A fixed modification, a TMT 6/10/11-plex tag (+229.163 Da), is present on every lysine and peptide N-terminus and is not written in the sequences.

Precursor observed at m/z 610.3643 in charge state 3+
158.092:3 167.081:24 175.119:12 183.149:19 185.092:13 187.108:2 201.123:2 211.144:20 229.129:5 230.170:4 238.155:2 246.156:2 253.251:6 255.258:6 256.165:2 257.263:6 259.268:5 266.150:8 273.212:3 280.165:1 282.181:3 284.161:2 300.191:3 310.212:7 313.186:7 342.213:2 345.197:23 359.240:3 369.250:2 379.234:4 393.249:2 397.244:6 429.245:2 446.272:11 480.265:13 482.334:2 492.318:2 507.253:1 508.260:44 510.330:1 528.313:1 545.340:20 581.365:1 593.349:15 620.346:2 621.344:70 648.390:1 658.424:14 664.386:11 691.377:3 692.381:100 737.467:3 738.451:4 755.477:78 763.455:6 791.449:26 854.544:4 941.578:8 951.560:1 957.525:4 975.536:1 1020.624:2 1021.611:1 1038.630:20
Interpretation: DYLAVPSVPLVSLAR
Certainty: 0.99
Runners-up: nothing close
Modifications: only the fixed ones
Calculated monoisotopic mass: 1828.0661 Da
Bond coverage: 14 of 14
Precursor neutral mass: 1828.071 Da
Stretches of unproven order: none
Assigned peaks: b4 at 692.38 | y7 at 755.48 | b3 at 621.34 | b2 at 508.26 | b5 at 791.45 | int(PS-H2O) at 167.08 | b1 at 345.20 | y10 at 1038.63 | y5 at 545.34 | int(PL) at 211.14 | int(PL-CO) at 183.15 | a3 at 593.35 | y6 at 658.42 | a2 at 480.27 | int(PS) at 185.09 | y1 at 175.12 | a4 at 664.39 | y4 at 446.27 | int(VPS-H2O) at 266.15 | y9 at 941.58 | int(VPL) at 310.21 | a5 at 763.46 | int(SVPL) at 397.24 | y2-NH3 at 229.13 | whole tag at 230.17 | y8 at 854.54 | y7-NH3 at 738.45 | b7-H2O at 957.53 | y1-NH3 at 158.09 | y3 at 359.24 | int(LVS-H2O) at 282.18 | y7-H2O at 737.47 | int(LVS) at 300.19 | y2 at 246.16 | y4-NH3 at 429.25 | int(VPS) at 284.16 | int(SL) at 201.12 | y3-NH3 at 342.21 | y10-H2O at 1020.62 | int(SV) at 187.11 | y5-NH3 at 528.31 | y10-NH3 at 1021.61 | b7 at 975.54 | int(PLVSL) at 510.33 | int(PLVSLA) at 581.37

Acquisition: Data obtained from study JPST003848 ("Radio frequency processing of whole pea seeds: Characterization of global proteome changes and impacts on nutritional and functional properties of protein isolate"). The sample derives from Lathyrus oleraceus subsp. oleraceus. Sample details: material: seed protein isolate. Protease: trypsin. Mass spectrometer: Q Exactive.